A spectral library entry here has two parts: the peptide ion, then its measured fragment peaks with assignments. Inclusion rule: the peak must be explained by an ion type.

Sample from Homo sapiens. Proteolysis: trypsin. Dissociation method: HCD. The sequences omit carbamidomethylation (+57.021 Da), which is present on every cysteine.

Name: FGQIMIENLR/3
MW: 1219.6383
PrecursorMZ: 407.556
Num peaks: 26
120.082 21 immonium F
158.094 7 y1-NH3
175.121 27 y1
186.089 11 internal GQ
205.100 9 b2
217.139 8 internal IM-CO
244.096 3 internal EN
245.135 7 internal IM
271.179 8 y2-NH3
288.206 10 y2
299.175 3 internal GQI
305.164 7 a3
333.159 78 b3
339.171 3 internal IEN-H2O
357.180 3 internal IEN
385.222 9 y3-NH3
402.251 42 y3
418.248 15 a4
446.245 23 b4
513.285 18 y4-H2O
531.294 100 y4
549.294 2 a5
560.258 2 b5-NH3
577.288 7 b5
644.379 77 y5
775.421 3 y6
Confidence: 0.99

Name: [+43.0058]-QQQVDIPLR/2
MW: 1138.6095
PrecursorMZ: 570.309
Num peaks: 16
144.076 12 a1
172.071 40 b1
175.118 34 y1
257.124 15 internal QQ
283.102 26 b2-NH3
300.128 19 b2
368.227 19 y3-NH3
385.254 100 y3
411.157 13 b3-NH3
475.774 23 y8-H2O^2+
498.337 97 y4
613.364 82 y5
712.431 51 y6
823.468 9 y7-NH3
840.490 42 y7
968.548 36 y8
Confidence: 0.99

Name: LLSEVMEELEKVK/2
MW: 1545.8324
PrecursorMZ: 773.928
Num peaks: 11
129.103 36 y1-H2O
147.114 17 y1
199.181 76 a2
227.176 43 b2
316.150 29 internal SEV
660.838 55 y11^2+
874.495 29 y7
1005.533 77 y8
1104.601 34 y9
1233.644 11 y10
1320.671 100 y11
Confidence: 0.99